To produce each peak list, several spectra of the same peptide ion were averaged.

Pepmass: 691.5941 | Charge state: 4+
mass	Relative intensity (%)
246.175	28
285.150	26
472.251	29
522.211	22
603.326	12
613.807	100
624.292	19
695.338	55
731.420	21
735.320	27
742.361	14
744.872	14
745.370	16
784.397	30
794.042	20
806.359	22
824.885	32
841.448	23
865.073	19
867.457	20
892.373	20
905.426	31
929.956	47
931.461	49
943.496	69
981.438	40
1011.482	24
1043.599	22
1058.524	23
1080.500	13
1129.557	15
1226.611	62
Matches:
1. VANVDDKYPLC(cam)VYPADPDKEIDVK (prob. 0.99)
Modifications: carbamidomethylation on C11
Elemental formula: C123H191N29O41S
Bond coverage: 15 of 23
Order taken from the database: V1-A2, D5-K7, P9-L10, P17-D18, E20-D22, V23-K24
Peak assignments: 246.18: y(2) | 285.15: b(3) | 472.25: y(8) 2+ | 522.21: internal-DDKY | 603.33: y(5) | 613.81: y(11) 2+ | 624.29: internal-PADPDK | 695.34: y(12) 2+ | 731.42: y(6) | 742.36: b(7) | 744.87: y(13) 2+ | 745.37: y(13) 2+ 13C | 794.04: y(20) 3+ | 824.89: y(14) 2+ | 865.07: y(22) 3+ | 905.43: b(8) | 929.96: y(16) 2+ | 943.50: y(8) | 1011.48: y(17) 2+ | 1058.52: y(9) | 1129.56: y(10) | 1226.61: y(11)

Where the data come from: The sample was obtained from Zea mays. Fragmentation by CID.